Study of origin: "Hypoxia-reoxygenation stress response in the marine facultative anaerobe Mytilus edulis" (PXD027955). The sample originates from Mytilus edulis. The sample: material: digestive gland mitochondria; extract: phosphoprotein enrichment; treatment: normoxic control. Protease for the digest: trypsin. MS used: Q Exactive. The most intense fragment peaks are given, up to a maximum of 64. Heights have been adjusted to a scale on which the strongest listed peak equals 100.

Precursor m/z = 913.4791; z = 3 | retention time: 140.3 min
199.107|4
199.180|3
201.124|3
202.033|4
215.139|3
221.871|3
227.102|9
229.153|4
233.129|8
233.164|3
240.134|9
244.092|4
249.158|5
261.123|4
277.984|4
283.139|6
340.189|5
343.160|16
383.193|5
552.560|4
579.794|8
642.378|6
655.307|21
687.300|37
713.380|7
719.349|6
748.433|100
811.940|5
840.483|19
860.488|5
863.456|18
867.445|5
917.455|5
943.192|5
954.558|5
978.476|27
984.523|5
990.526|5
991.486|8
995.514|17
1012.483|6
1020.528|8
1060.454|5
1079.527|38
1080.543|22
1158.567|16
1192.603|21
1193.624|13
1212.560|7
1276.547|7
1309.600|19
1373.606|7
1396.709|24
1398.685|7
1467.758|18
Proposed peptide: VDQLKEPGQYIAGFITDDPYLVTR, 90%
Mods: none | Theoretical neutral mass: 2737.3963 Da | Matched intensity: 56% | Bonds covered: 12 of 23 | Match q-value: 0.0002 | From protein: Choline monooxygenase, chloroplastic (MEDL_9681, A0A8S3QDE2) | Residues: 103-126 | Protein's organism: Mytilus edulis | Measured neutral mass: 2737.415 Da | Residues the ladder does not order: V1-Q3, L4-E6, P7-G8, G13-F14, P19-R24
Labelled peaks:
m/z 748.433: y6
m/z 863.456: y7
m/z 978.476: y8
m/z 1079.527: y9
m/z 1192.603: y10
m/z 1396.709: y12
m/z 1467.758: y13
m/z 343.160: b3
m/z 713.380: b6
m/z 867.445: b8
m/z 995.514: b9
m/z 1158.567: b10
m/z 579.794: b10^2+
m/z 199.107: int EP-CO
m/z 201.124: int VT
m/z 215.139: int IT
m/z 227.102: int EP
m/z 233.129: int PY-CO
m/z 244.092: int DQ
m/z 261.123: int PY
m/z 283.139: int PGQ